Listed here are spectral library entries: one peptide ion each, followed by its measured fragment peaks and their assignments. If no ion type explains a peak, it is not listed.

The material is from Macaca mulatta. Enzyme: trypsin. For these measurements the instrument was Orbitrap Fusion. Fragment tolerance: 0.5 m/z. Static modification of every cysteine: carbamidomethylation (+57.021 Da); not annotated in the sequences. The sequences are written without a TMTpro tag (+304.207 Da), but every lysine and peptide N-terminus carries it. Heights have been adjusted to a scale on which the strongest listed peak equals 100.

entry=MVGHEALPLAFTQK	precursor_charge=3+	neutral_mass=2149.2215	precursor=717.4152
No.;ProductMz;intensity;label
1;429.7;16;b_5++
2;451.3;51;y_1+
3;452.3;12;y_1+ 13C
4;465.2;69;b_6++
5;521.8;100;b_7++
6;545.8;8;y_7-H2O++
7;554.8;65;y_7++
8;562.3;10;y_2-NH3+
9;570.3;14;b_8++
10;579.3;48;y_2+
11;580.2;7;y_2+ 13C
12;611.3;4;y_8++
13;626.8;55;b_9++
14;662.3;91;b_10++
15;680.4;66;y_3+
16;681.3;19;y_3+ 13C
17;729.3;7;b_4+
18;735.9;38;b_11++
19;777.4;22;b_12-H2O++
20;786.4;51;b_12++
21;809.4;8;y_4-H2O+
22;810.5;9;y_4-NH3+
23;827.5;63;y_4+
24;828.4;27;y_4+ 13C
25;841.4;15;b_13-H2O++ or b_5-NH3+
26;850.4;33;b_13++
27;858.4;5;b_5+
28;898.5;27;y_5+
29;899.4;11;y_5+ 13C
30;929.5;6;b_6+
31;1042.6;60;b_7+
32;1043.6;36;b_7+ 13C
33;1108.6;68;y_7+
34;1109.6;39;y_7+ 13C
Assignment confidence: 0.99